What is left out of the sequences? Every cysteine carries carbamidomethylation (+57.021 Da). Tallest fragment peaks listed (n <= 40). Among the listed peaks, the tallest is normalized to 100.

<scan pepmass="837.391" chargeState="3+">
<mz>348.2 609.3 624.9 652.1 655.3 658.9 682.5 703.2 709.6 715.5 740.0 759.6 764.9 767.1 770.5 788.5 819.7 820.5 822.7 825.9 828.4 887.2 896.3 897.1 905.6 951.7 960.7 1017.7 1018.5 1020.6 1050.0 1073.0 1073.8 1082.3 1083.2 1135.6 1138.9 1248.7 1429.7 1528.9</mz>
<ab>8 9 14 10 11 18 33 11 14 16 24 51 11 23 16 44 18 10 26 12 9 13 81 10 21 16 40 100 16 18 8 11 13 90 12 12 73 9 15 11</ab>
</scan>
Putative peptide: AYLENEEEDNPTIGDM(ox)IGDKLK
Posterior probability: 90%
PTMs: oxidation on M16; Monoisotopic mass: 2509.1530 Da; Intensity explained: 59%; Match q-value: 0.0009; From protein: Small ribosomal subunit protein bS1 (rpsA, Q99U14); Position in protein: 366-387; Residues the ladder does not order: A1-Y2, N10-G14, D15-K22
Fragment matches: {"y13^2+": 709.6, "y14^2+": 767.1, "y16^2+": 896.3, "y17^2+": 960.7, "y18^2+": 1017.7, "y19^2+": 1082.3, "y20^2+": 1138.9, "b3": 348.2, "b14^2+": 788.5, "y6-H2O": 655.3, "y16-H2O^2+": 887.2, "y19-H2O^2+": 1073.0, "b12^2+ or b6-NH3": 703.2, "y20^3+ or b13^2+": 759.6}

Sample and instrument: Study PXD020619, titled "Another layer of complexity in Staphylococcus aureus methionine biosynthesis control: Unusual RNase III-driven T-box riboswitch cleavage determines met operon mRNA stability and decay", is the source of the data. The sample material stems from Staphylococcus aureus subsp. aureus str. Newman. Sample conditions: strain: Newman; material: cells; medium: chemically defined medium without methionine; treatment: methionine addition after methionine deprivation; dose: 10 mM methionine. Digestion was done with trypsin. Expect fragment mass errors of up to 0.5 m/z.